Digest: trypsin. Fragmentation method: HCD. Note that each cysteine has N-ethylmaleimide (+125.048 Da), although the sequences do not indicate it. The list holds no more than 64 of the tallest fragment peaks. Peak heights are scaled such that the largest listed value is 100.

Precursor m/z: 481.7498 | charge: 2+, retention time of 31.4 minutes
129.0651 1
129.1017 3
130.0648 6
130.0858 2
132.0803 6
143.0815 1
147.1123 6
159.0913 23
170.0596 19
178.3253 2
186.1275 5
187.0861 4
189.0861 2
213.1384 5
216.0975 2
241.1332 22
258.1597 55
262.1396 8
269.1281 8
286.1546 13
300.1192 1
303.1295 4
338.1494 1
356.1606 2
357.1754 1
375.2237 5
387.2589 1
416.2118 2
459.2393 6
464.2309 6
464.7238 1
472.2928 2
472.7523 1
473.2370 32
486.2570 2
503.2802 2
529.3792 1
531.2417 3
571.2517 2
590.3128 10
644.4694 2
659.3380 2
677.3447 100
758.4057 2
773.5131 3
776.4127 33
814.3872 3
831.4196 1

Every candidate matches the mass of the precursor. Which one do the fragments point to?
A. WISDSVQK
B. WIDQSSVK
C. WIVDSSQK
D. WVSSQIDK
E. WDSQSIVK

D
Matched ions (b and y): 2 for A, 2 for B, 2 for C, 8 for D and 2 for E.

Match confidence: 0.99
Peaks accounted for: {"677.3447": "y6", "258.1597": "a2", "776.4127": "y7", "473.2370": "precursor-NH3^2", "159.0913": "imm(W)", "286.1546": "b2", "590.3128": "y5", "262.1396": "y2", "147.1123": "y1", "375.2237": "y3", "303.1295": "int SSQ", "129.1017": "y1-H2O", "416.2118": "int SSQI", "503.2802": "y4", "659.3380": "y6-H2O", "130.0858": "y1-NH3", "216.0975": "int SQ", "571.2517": "b5-NH3", "486.2570": "y4-NH3", "758.4057": "y7-H2O", "357.1754": "int QID"}